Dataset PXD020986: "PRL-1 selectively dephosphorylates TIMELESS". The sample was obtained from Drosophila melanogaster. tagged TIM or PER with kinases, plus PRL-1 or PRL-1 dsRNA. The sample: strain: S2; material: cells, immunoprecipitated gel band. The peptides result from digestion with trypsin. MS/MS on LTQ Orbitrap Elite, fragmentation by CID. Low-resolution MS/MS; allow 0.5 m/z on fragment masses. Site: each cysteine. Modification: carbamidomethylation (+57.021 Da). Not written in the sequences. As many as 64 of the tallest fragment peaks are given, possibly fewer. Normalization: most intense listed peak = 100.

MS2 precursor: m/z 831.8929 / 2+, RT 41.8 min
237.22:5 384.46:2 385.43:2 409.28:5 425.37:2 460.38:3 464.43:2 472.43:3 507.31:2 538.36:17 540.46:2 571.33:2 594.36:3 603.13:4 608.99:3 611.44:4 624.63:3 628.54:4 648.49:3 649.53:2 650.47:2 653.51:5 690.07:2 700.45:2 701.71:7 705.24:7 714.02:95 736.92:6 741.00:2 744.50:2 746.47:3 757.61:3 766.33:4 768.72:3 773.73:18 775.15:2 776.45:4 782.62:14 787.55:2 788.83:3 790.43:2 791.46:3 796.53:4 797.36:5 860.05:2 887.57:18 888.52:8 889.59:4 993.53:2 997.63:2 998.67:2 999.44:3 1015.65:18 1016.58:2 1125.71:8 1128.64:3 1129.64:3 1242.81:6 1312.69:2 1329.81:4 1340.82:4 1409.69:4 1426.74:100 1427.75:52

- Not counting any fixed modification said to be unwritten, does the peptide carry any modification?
  No reportable modification.

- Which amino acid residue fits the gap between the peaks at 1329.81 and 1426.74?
  Spacing 96.93 -> proline (P), residue mass 97.05.

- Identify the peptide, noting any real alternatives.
  VHPSNLQAYDEYAR - 0.99

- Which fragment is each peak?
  {"409.28": "y3", "538.36": "y4", "653.51": "y5", "887.57": "y7", "1015.65": "y8", "1128.64": "y9", "1242.81": "y10", "1329.81": "y11", "1426.74": "y12", "714.02": "y12 2+", "782.62": "y13 2+", "237.22": "b2", "648.49": "b6", "776.45": "b7", "1125.71": "b10", "997.63": "y8-H2O", "1312.69": "y11-NH3", "773.73": "y13-H2O 2+", "507.31": "a5", "888.52": "y7 13C", "1016.58": "y8 13C", "1129.64": "y9 13C", "1427.75": "y12 13C"}

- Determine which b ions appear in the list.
  b2, b6, b7 and b10.

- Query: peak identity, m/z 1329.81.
  m/z 1329.81 corresponds to y11, i.e. the last 11 residues (SNLQAYDEYAR), charge 1+.